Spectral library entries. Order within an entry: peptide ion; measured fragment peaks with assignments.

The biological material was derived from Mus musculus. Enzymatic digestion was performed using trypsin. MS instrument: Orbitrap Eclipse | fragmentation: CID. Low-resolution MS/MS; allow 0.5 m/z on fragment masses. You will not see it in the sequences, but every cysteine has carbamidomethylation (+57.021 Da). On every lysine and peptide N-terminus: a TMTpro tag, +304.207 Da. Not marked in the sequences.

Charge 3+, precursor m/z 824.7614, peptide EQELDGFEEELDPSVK
367.91 50 y4^2
451.50 61 y1
550.46 14 y2
562.39 12 b2
616.21 11
627.11 8 b8^2
691.49 30 b9^2 or b3
716.37 7 y4-H2O
734.45 96 y4
735.57 43 y4 isotope
746.84 7 b10-H2O^2
747.58 7
755.72 28
756.33 57 b10^2
799.14 8
803.31 11 b11-H2O^2
804.40 24 b4
812.46 12 b11^2
849.51 36 y5
850.61 19 y5 isotope
870.50 20
885.28 9
913.81 14
918.35 12 b13^2
918.97 12
919.59 9
920.55 6
953.22 7 b14-H2O^2
962.52 13 y6
1002.94 100
1011.85 7
1048.30 8
1123.58 34 b7
1124.73 26 b7 isotope
1252.53 16 b8
1253.46 13 b8 isotope
1381.63 7 b9
1624.74 7
1738.83 24 b12
1739.81 21 b12 isotope
P(correct): 99%

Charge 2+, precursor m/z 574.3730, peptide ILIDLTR
306.43 8
389.30 82 y3
390.62 10
399.57 11
418.39 18 b1
451.37 34
452.49 6
487.36 6 y4-NH3
500.86 25
504.25 5 y4
531.45 10 b2
541.35 6
547.79 10
552.47 6
553.28 8
555.58 22
556.42 8
565.49 19 p-H2O^2
611.40 16
612.36 9
635.28 6
636.01 11
644.56 8 b3
730.57 19 y6
759.08 7
759.58 100 b4
760.52 6 b4 isotope
872.63 15 b5
918.58 5
923.49 10
924.57 9
973.61 12 b6
986.62 16
987.64 63
988.65 18
989.63 7
990.58 13
991.58 21
992.60 34
993.69 27
P(correct): 98%

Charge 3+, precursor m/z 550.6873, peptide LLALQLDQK
242.23 6
281.74 5
290.21 11 y2^2
347.79 9 y3^2
357.32 16
358.33 54 b4^2
358.99 5
395.66 16
404.41 31 y4^2
422.45 66 b5^2
450.29 5
450.78 5
451.48 79 y1
459.61 8
468.37 13 y5^2
470.34 8
478.96 100 b6^2
485.14 5
524.72 5 y6^2
527.77 5
531.49 8 b2
536.36 33 b7^2
539.08 18
562.38 7 y2-NH3
579.55 44 y2
591.46 5 b8-H2O^2
600.48 14 b8^2
601.37 6
602.57 45 b3
676.40 8 y3-H2O
677.36 10 y3-NH3
694.39 59 y3
695.38 8 y3 isotope
715.54 28 b4
789.52 9 y4-H2O
807.57 13 y4
843.57 59 b5
844.58 12 b5 isotope
956.67 8 b6
1071.69 10 b7
P(correct): 99%